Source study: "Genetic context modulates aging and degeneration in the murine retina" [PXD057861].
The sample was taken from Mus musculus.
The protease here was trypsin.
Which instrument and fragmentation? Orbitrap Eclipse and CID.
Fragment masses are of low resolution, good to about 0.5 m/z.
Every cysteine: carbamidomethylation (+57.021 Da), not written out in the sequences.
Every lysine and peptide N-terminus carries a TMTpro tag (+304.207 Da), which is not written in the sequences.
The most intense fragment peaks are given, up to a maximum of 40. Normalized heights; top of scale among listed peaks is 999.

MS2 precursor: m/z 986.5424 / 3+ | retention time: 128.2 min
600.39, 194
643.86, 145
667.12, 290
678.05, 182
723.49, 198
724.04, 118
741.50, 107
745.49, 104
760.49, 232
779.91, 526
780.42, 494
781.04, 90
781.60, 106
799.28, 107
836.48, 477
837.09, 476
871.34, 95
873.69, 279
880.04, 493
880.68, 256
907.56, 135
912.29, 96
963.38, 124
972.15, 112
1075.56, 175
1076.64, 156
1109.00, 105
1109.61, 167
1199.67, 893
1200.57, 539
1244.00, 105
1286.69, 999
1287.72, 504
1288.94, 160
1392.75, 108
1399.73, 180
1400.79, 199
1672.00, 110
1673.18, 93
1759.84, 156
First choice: QITIIDSPCLIISPCNSPTALALR
Confidence: 90%
Modified residues: only the fixed ones
Calculated mass: 2956.6050 Da
Backbone bonds with an ion: 10 of 23
Species: Mus musculus
Residues the ladder does not order: Q1-I4, D6-S7, P8-C9, P14-S17, P18-A20, L21-L23
Annotated peaks: y(7) at 741.50; y(11) at 1199.67; y(11)++ at 600.39; y(12) at 1286.69; y(12)++ at 643.86; y(13) at 1399.73; b(4) at 760.49; b(5) at 873.69; b(7) at 1075.56; b(9)++ at 667.12; b(11)++ at 779.91; b(12) at 1672.00; b(12)++ at 836.48; b(13)++ at 880.04; b(17)++ at 1109.00; b(20)++ at 1244.00; b(23)++ at 1392.75; y(7)-H2O or b(10)++ at 723.49; y(11) isotope at 1200.57; y(12) isotope at 1287.72; b(12) isotope at 1673.18